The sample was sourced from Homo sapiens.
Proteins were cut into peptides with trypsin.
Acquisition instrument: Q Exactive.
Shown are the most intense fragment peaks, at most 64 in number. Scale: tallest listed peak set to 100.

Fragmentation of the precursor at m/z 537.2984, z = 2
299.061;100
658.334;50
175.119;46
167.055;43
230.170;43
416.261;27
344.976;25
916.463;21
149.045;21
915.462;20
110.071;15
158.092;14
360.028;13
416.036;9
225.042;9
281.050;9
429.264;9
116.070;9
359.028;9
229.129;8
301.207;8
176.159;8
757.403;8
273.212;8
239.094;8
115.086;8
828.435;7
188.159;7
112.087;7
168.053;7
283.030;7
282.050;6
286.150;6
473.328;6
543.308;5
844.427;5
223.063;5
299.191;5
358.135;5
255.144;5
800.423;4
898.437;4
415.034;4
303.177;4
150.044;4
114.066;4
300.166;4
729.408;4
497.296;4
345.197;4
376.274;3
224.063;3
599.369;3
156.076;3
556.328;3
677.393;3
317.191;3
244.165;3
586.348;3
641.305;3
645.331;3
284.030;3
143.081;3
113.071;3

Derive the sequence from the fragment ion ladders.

Taking the precursor at m/z 537.2984 with its charge of 2+, we get a neutral mass of 1072.582 Da.

y ions read from the C-terminal end; the starting point is water plus a proton (19.018):
y1 175.119: +156.101 = R
y3 317.191: +142.072 = maybe A + A
y4 416.261: +99.070 = V
y6 645.331: +229.070 = a gap that fits D + N (order open)
Intact peptide (MH+) less the final y ion: 428.26 = a gap that fits A + Q, after taking off the terminal +229.16 (order open)

Start at 1.007 (a proton) and follow the b series from the N-terminus:
b1 301.207: +300.200 = A with the terminal +229.16
b2 429.264: +128.057 = Q
b3 543.308: +114.044 = N
b4 658.334: +115.026 = D
b5 757.403: +99.069 = V
b6 828.435: +71.032 = A
How far from the last b ion to MH+ minus water? 227.14 = a gap that fits A + R, or L/I + N, or Q + V (order open)

Across the two ladders, b 828.435 to the complement of y 175.119: 71.04 = A

The sequence assigned to this spectrum is (tmt)-AQNDVAAR, and its computed mass is 1072.583 Da.

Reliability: firm
Matched peaks:
  112.087 immonium R-NH3
  158.092 y1-NH3
  175.119 y1
  229.129 y2-NH3
  230.170 whole tag
  273.212 a1
  300.166 y3-NH3
  301.207 b1
  317.191 y3
  358.135 int QND
  416.261 y4
  429.264 b2
  543.308 b3
  641.305 b4-NH3
  645.331 y6
  658.334 b4
  729.408 a5
  757.403 b5
  828.435 b6